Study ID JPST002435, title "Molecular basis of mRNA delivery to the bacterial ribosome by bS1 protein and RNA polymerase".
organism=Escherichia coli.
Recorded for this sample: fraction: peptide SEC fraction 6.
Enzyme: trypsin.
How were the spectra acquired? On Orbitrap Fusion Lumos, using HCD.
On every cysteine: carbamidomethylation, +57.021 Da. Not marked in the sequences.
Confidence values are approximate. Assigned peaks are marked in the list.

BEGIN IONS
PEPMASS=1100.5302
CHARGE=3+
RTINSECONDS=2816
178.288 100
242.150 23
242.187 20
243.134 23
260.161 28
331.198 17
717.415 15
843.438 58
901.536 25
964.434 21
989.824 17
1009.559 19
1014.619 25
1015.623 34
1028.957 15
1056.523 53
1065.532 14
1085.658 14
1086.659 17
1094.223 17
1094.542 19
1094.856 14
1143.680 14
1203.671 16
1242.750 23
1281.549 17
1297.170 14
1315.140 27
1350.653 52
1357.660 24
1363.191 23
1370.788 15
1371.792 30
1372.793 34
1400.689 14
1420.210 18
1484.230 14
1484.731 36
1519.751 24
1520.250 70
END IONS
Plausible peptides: no reliable match
Measured neutral mass: 3298.569 Da